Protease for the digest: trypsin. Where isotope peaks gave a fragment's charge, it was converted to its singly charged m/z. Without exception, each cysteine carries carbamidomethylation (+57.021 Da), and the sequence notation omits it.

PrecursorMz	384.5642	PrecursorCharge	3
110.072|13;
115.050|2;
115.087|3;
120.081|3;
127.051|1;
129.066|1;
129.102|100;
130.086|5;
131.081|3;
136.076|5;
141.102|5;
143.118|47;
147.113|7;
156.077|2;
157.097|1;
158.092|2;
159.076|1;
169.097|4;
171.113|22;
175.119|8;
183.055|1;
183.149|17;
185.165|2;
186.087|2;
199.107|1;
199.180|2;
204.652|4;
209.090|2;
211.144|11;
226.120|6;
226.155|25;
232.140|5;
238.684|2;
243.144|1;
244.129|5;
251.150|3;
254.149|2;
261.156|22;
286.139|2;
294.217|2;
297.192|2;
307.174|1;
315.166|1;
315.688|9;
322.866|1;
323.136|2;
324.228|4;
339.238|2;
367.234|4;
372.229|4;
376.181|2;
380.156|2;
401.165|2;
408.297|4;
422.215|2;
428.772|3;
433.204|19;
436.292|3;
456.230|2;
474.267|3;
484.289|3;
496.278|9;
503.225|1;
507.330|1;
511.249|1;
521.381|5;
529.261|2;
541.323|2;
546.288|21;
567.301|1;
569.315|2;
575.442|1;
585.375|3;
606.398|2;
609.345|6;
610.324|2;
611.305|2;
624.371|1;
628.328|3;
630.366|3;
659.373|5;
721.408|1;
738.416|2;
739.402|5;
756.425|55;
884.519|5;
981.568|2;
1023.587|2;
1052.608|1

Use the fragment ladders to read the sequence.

Neutral precursor mass: 1150.671 Da, from m/z 384.5642 at charge 3+.

y series, C-terminal end first, starting from the mass of water plus a proton (19.018):
y1 147.113: +128.095 = K
y2 261.156: +114.043 = N
y3 376.181: +115.025 = D
y4 433.204: +57.023 = G
y5 546.288: +113.084 = L/I
y6 659.373: +113.085 = L/I
y7 756.425: +97.052 = P
y8 884.519: +128.094 = K
y9 981.568: +97.049 = P
y10 1052.608: +71.040 = A
Spacing between the final y ion and MH+: 99.07 = V

Stepping through the b ions from the N-terminus, beginning from a proton (1.007):
b2 171.113: +170.106 = a gap (could be A + V, or G + L/I, in either order)
b? 606.398: +435.285 = an unread stretch

Peptide matched to the spectrum: VAPKPILGDNK, computed mass 1150.671 Da. Caveat: nothing in these steps tells L from I.

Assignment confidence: 99%
What each peak is: {"y1": 147.113, "y2": 261.156, "y2++": 131.081, "y3": 376.181, "y4": 433.204, "y5": 546.288, "y6": 659.373, "y7": 756.425, "y8": 884.519, "y9": 981.568, "y10": 1052.608, "b2": 171.113, "b6": 606.398, "y1-H2O": 129.102, "y1-NH3": 130.086, "y2-H2O": 243.144, "y2-NH3": 244.129, "y5-NH3": 529.261, "y7-H2O": 738.416, "y7-NH3": 739.402, "a2": 143.118, "int. AP-CO": 141.102, "int. AP": 169.097, "int. PI-CO": 183.149, "int. PI": 211.144, "int. PK": 226.155, "int. LGD": 286.139, "int. APK": 297.192, "int. PIL": 324.228, "int. KPI": 339.238, "int. PKPI": 436.292, "int. PILGD": 496.278}